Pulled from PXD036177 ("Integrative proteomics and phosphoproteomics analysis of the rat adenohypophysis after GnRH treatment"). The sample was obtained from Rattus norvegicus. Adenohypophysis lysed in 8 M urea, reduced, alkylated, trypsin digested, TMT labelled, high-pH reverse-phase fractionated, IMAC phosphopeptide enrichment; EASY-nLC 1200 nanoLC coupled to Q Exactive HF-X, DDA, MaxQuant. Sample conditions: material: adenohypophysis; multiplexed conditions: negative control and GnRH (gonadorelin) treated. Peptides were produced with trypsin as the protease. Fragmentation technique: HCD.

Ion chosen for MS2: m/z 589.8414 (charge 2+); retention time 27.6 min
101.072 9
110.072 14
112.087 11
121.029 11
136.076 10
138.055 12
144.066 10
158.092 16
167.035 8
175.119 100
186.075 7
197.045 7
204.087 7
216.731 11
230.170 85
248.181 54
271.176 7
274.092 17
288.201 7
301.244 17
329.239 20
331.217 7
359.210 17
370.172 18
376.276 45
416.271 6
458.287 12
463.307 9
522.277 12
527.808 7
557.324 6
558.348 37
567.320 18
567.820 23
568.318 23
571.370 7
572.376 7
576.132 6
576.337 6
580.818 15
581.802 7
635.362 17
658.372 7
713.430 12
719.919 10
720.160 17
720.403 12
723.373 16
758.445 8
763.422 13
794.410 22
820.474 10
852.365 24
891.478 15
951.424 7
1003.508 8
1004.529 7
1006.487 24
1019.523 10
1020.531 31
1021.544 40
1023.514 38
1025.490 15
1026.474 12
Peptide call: (tmt)-EYIQQLR (confidence 99%)
Modified residues: a TMT 6/10/11-plex tag on the N-terminus
Calculated monoisotopic mass: 1177.6658 Da
Source protein: Large ribosomal subunit protein uL22m (Mrpl22, P0C2C0)
Species: Rattus norvegicus
Precursor neutral mass: 1177.668 Da
Matched peaks:
175.119: y1 +R
288.201: y2 +L
820.474: y6
359.210: b1 +(tmt)-E
522.277: b2 +Y
635.362: b3 +I
763.422: b4 +Q
891.478: b5 +Q
158.092: y1-NH3
271.176: y2-NH3
331.217: a1
101.072: immonium Q
112.087: immonium R-NH3
136.076: immonium Y
230.170: tag ion